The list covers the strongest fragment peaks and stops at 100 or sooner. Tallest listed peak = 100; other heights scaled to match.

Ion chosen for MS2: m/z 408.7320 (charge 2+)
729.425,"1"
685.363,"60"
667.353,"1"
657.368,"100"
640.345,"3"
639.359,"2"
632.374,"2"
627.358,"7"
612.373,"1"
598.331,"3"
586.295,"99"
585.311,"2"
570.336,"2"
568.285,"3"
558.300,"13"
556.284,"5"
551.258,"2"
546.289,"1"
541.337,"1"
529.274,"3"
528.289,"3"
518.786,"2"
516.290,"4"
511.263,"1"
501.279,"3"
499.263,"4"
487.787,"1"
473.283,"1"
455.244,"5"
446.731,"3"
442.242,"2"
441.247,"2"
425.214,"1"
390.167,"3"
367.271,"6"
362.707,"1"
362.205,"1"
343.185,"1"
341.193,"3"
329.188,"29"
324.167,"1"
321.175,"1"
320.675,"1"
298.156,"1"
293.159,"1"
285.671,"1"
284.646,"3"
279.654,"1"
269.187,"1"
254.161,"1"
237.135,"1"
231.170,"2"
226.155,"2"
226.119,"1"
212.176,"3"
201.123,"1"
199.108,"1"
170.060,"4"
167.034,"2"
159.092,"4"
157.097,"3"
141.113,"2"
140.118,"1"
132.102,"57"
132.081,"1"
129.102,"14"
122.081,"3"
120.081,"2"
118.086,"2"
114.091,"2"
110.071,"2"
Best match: SPRTSGVL, high
Formula: C34H61N11O12
Monoisotopic mass: 815.4501 Da
Explained intensity: 72%
Taxon: Homo sapiens
Neutral mass: 815.449 Da
Residues whose order the peaks leave open: none
What each peak is:
m/z 657.368: a7
m/z 586.295: b6
m/z 685.363: b7
m/z 132.102: y1
m/z 558.300: a6
m/z 499.263: internal PRTSG
m/z 341.193: b3
m/z 529.274: b5
m/z 284.646: b6-H2O++
m/z 568.285: b6-H2O
m/z 157.097: a2
m/z 598.331: internal PRTSGV
m/z 501.279: a5
m/z 632.374: y6
m/z 231.170: y2
m/z 442.242: b4
m/z 114.091: y1-H2O
m/z 729.425: y7
m/z 425.214: b4-NH3
m/z 667.353: b7-H2O
m/z 343.185: b7++
m/z 511.263: b5-H2O
m/z 324.167: b3-NH3
m/z 254.161: internal PR

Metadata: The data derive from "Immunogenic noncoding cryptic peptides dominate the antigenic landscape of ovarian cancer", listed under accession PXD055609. This one is from Homo sapiens. Conditions of this sample: clinical group: metastatic ovarian cancer; extract: HLA class I immunopeptidome. The workflow contained no protease digestion step. Instrument: Orbitrap Eclipse (fragmentation by HCD).